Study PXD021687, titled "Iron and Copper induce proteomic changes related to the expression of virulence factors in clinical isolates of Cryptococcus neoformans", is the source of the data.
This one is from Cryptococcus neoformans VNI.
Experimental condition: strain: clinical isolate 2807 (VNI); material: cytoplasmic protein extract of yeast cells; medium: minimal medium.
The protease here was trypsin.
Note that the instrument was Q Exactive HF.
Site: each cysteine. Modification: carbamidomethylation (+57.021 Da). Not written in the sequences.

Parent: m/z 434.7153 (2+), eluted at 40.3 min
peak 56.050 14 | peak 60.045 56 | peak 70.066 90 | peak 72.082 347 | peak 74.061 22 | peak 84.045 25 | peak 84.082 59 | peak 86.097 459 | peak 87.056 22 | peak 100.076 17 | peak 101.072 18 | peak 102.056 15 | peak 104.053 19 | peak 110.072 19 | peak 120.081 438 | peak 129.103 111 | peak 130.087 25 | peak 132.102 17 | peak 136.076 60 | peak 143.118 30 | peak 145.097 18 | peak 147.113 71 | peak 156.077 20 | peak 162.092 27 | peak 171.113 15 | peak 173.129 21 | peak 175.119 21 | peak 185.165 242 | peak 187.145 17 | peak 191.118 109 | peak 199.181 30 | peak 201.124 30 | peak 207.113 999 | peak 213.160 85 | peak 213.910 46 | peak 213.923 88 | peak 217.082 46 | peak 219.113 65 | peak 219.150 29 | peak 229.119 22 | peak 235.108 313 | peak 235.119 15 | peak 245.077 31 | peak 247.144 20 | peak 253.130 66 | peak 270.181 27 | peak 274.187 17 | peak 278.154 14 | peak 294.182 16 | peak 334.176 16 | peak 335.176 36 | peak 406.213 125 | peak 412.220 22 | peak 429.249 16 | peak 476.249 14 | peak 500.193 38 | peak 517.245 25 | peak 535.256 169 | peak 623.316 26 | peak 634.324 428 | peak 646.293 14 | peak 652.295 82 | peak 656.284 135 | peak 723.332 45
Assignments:
147.113  y(1) +K
278.154  y(2) +M
335.176  y(3) +G
406.213  y(4) +A
535.256  y(5) +E
634.324  y(6) +V
235.108  b(2) +SF
334.176  b(3) +V
129.103  y(1)-H2O
130.087  y(1)-NH3
517.245  y(5)-H2O
60.045  a(1)
207.113  a(2)
201.124  int VE-CO
219.150  int FV-CO
229.119  int VE
247.144  int FV
72.082  immonium V
84.045  immonium E-H2O
84.082  immonium K-NH3
102.056  immonium E
104.053  immonium M
120.081  immonium F
Proposed sequence: SFVEAGMK 99%
Formula: C38H61N9O12S; Theoretical neutral mass: 867.4160 Da; Precursor mass error: +0.0 ppm; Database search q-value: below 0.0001; From protein: Phosphoribosylformylglycinamidine synthase (CNAG_04192, J9VWG3); Position in protein: 79-86; Neutral mass: 867.416 Da; Order taken from the database: S1-F2